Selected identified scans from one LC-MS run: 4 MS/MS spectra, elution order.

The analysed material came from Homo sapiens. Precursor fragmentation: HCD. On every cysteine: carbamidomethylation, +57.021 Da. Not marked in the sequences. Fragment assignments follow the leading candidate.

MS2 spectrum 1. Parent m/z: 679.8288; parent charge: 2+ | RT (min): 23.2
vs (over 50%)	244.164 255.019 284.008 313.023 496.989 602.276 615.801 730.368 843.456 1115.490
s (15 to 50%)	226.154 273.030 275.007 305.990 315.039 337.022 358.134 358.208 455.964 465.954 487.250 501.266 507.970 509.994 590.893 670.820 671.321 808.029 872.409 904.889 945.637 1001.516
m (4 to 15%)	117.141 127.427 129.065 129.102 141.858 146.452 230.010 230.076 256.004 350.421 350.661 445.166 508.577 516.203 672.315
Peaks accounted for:
244.164,y2 +PK
358.208,y3 +N
487.250,y4 +E
602.276,y5 +D
730.368,y6 +K
843.456,y7 +L
1001.516,y9 +SA
501.266,y9++
615.801,y11++ +ND
129.065,b2 +GA
358.134,b4 +ND
445.166,b5 +S
516.203,b6 +A
872.409,b9 +LKD
1115.490,b11 +EN
129.102,y1-H2O
226.154,y2-H2O
670.820,parent-H2O++
671.321,parent-NH3++
230.076,internal ND
Putative peptide: GANDSALKDENPK
How sure: 99%
Also possible: none in contention
Formula: C55H91N17O23

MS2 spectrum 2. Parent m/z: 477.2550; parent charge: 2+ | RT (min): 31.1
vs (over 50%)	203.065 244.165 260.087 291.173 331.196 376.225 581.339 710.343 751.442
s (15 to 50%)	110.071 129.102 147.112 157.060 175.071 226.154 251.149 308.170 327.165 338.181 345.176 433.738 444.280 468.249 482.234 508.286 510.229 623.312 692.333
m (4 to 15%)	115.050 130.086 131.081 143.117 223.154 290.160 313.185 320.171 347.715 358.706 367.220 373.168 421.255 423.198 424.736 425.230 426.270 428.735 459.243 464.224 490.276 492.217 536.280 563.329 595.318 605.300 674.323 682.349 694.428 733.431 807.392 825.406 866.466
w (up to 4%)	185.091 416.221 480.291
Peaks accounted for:
147.112,y1 +K
244.165,y2 +P
331.196,y3 +S
444.280,y4 +L
581.339,y5 +H
291.173,y5++
694.428,y6 +L
347.715,y6++
751.442,y7 +G
376.225,y7++
866.466,y8 +D
433.738,y8++
203.065,b2 +SD
260.087,b3 +G
373.168,b4 +L
510.229,b5 +H
623.312,b6 +L
710.343,b7 +S
807.392,b8 +P
129.102,y1-H2O
130.086,y1-NH3
226.154,y2-H2O
313.185,y3-H2O
426.270,y4-H2O
563.329,y5-H2O
733.431,y7-H2O
367.220,y7-H2O++
424.736,y8-H2O++
492.217,b5-H2O
605.300,b6-H2O
692.333,b7-H2O
175.071,a2
345.176,a4
482.234,a5
595.318,a6
682.349,a7
468.249,parent-H2O++
185.091,internal SP
223.154,internal LH-CO
251.149,internal LH
308.170,internal GLH
320.171,internal HLS-H2O
338.181,internal HLS
421.255,internal GLHL
423.198,internal DGLH
110.071,immonium H
Putative peptide: SDGLHLSPK
How sure: 99%
Also possible: none in contention
Formula: C41H68N12O14

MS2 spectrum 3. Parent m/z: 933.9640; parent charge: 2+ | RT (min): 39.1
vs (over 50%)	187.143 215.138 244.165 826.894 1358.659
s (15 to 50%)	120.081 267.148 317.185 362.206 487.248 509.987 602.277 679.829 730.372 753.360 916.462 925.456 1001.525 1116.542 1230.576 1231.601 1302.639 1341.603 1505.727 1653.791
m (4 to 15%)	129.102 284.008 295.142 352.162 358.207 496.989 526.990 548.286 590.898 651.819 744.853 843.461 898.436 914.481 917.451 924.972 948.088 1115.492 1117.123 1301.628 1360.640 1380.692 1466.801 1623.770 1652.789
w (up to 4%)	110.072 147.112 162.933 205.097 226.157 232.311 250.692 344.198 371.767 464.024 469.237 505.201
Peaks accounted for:
147.112,y1 +K
244.165,y2 +P
358.207,y3 +N
487.248,y4 +E
602.277,y5 +D
730.372,y6 +K
843.461,y7 +L
914.481,y8 +A
1001.525,y9 +S
1116.542,y10 +D
1230.576,y11 +N
1301.628,y12 +A
1358.659,y13 +G
679.829,y13++
1505.727,y14 +F
753.360,y14++
1652.789,y15 +F
826.894,y15++
215.138,b2 +TI
362.206,b3 +F
1380.692,b13
1623.770,b15 +EN
129.102,y1-H2O
226.157,y2-H2O
469.237,y4-H2O
744.853,y14-NH3++
344.198,b3-H2O
548.286,b5-H2O
187.143,a2
925.456,parent-NH3++
205.097,internal FG
267.148,internal FF-CO
295.142,internal FF
352.162,internal FFG
120.081,immonium F
1302.639,y12 13C
1653.791,y15 13C
Putative peptide: TIFFGANDSALKDENPK
How sure: 99%
Also possible: none in contention
Formula: C83H127N21O28

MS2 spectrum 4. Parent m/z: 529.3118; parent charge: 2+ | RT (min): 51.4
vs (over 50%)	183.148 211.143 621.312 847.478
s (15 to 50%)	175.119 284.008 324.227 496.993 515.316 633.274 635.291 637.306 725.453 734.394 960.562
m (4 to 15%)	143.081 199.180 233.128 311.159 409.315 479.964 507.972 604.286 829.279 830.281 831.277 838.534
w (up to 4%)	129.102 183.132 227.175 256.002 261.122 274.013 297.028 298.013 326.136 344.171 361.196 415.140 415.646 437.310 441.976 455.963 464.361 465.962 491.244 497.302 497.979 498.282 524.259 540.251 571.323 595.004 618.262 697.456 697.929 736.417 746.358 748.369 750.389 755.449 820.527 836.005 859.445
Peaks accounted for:
175.119,y1 +R
361.196,y2 +W
524.259,y3 +Y
621.312,y4 +P
311.159,y4++
734.394,y5 +L
847.478,y6 +L
960.562,y7 +L
211.143,b2 +PL
324.227,b3 +L
437.310,b4 +L
344.171,y2-NH3
604.286,y4-NH3
183.148,a2
409.315,a4
199.180,internal LL-CO
227.175,internal LL
233.128,internal PY-CO
261.122,internal PY
Putative peptide: PLLLPYWR
How sure: 99%
Also possible: none in contention
Formula: C54H80N12O10